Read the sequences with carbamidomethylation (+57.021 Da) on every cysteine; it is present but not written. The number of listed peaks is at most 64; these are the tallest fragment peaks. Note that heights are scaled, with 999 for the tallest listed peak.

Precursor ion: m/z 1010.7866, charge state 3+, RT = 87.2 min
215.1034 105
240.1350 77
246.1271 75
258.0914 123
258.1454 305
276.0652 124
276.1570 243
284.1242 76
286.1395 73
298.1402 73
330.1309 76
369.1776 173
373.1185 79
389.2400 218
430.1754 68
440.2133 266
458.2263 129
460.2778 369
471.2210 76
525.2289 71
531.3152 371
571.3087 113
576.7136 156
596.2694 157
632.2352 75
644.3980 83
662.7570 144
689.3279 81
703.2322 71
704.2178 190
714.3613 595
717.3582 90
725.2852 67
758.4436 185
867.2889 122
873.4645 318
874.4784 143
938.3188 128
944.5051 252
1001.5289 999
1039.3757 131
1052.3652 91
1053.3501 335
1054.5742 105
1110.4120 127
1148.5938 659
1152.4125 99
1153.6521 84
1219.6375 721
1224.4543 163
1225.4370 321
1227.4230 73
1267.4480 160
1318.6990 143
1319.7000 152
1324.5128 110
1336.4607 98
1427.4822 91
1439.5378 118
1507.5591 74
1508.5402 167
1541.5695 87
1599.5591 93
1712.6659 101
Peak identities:
m/z 1001.5289: y10
m/z 1219.6375: y12
m/z 1148.5938: y11
m/z 531.3152: y5
m/z 460.2778: y4
m/z 1225.4370: b11
m/z 873.4645: y8
m/z 258.1454: y2-H2O
m/z 944.5051: y9
m/z 276.1570: y2
m/z 389.2400: y3
m/z 704.2178: int PCN(+0.98)SED
m/z 758.4436: y7
m/z 1319.7000: y13 M+1
m/z 1318.6990: y13
m/z 1039.3757: b9
m/z 1110.4120: b10
m/z 276.0652: int CN(+0.98)
m/z 258.0914: int PC
m/z 1439.5378: b13
m/z 1324.5128: b12
m/z 215.1034: int DV
m/z 1712.6659: b15
m/z 1599.5591: b14
m/z 644.3980: y6
m/z 373.1185: int PCN(+0.98)
m/z 330.1309: int DVD
m/z 632.2352: b6
m/z 286.1395: int ADV
m/z 430.1754: b4
Leading candidate: TAPCN(+0.98)SEDYADVDCLVAFGADNIAAIEK 95%
Theoretical neutral mass: 3029.3270 Da
Precursor mass error: +3.6 ppm
Matched intensity: 61%
Backbone bonds with an ion: 20 of 27
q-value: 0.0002
Order not fixed by the main ion series: T1-C4, N5-S6, E7-Y9, E27-K28

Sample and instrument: The peptides result from digestion with trypsin. The peptide ions were fragmented by HCD.